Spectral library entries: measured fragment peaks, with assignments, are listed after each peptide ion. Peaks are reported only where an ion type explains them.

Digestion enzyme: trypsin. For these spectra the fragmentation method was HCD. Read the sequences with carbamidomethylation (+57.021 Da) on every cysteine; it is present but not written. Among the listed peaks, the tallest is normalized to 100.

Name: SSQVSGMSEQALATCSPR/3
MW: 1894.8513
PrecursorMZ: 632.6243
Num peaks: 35
157.060 6 b2-H2O
175.071 7 b2
175.119 12 y1
199.071 7 int. SE-H2O
216.097 7 int. SQ
217.082 9 int. SE
255.145 15 y2-NH3
272.172 15 y2
285.119 11 b3-H2O
303.130 24 b3
310.645 8 y5^2
345.142 8 int. SEQ
346.162 5 y6^2
359.203 15 y3
402.198 25 b4
402.706 7 y7^2
489.229 8 b5
493.247 6 y9-H2O^2
519.234 26 y4
601.290 5 y11-H2O^2
620.282 60 y5
626.620 9 prec-H2O^3
673.312 8 y6-H2O
677.290 8 b7
691.320 100 y6
695.310 5 y13-H2O^2
738.830 8 y14-H2O^2
747.839 9 y14^2
748.338 9 y14^2 13C
804.404 45 y7
875.443 27 y8
1003.503 8 y9
1021.426 7 b10
1074.453 5 b11-H2O
1092.461 21 b11
Certainty: 0.99